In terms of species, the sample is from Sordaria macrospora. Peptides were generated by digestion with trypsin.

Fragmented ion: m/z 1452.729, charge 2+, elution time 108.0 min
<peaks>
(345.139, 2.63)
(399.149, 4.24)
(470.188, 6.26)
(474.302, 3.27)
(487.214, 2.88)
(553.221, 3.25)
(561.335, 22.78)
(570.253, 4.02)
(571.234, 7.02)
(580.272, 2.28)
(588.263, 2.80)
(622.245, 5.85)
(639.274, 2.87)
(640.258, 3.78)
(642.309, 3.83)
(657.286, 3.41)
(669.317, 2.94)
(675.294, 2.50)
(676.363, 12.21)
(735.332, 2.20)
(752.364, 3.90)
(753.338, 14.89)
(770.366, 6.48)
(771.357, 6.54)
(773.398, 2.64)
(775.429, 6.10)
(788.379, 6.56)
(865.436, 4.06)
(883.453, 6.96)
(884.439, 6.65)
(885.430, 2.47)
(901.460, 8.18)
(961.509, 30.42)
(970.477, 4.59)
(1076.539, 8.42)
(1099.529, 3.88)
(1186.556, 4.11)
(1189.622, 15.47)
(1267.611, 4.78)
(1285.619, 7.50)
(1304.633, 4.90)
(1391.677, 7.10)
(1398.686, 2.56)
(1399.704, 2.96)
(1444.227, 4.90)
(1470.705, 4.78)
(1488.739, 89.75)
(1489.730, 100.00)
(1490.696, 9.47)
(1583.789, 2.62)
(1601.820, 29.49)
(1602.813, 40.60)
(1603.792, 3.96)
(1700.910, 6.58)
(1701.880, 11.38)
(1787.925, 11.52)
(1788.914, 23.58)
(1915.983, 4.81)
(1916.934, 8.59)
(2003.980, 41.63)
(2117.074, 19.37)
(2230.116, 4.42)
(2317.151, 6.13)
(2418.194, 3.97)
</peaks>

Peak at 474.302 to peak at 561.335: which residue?
Observed difference: 87.033. Matching residue: serine (S). Residue mass: 87.032.

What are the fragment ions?
474.302 y4, 561.335 y5 +S, 676.363 y6 +D, 775.429 y7 +V, 961.509 y8 +W, 1076.539 y9 +D, 1189.622 y10 +L, 1304.633 y11 +D, 1391.677 y12 +S, 1488.739 y13 +P, 1601.820 y14 +L, 1700.910 y15 +V, 1787.925 y16 +S, 1916.934 y17 +E, 2003.980 y18 +S, 2117.074 y19 +L, 2317.151 y21 +SL, 345.139 b3 +QDT, 487.214 b5 +AA, 588.263 b6 +T, 675.294 b7 +S, 788.379 b8 +L, 901.460 b9 +L, 1470.705 y13-H2O, 399.149 b4-NH3, 470.188 b5-NH3, 570.253 b6-H2O, 571.234 b6-NH3, 657.286 b7-H2O, 770.366 b8-H2O, 771.357 b8-NH3, 883.453 b9-H2O, 884.439 b9-NH3, 970.477 b10-H2O, 1099.529 b11-H2O, 1186.556 b12-H2O, 1285.619 b13-H2O, 1398.686 b14-H2O, 1399.704 b14-NH3, 1583.789 b16-NH3, 1444.227 precursor-NH3++, 1489.730 y13 isotope, 1602.813 y14 isotope, 1788.914 y16 isotope

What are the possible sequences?
QDTAATSLLSESVLPSDLDWVDSSLVR
ID confidence: 99%
Other contenders: none

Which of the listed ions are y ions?
y4, y5, y6, y7, y8, y9, y10, y11, y12, y13, y14, y15, y16, y17, y18, y19 and y21.

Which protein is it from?
FAD dependent oxidoreductase domain-containing protein (SMACR_06593, A0A8S8ZTL9), residues 174 to 200.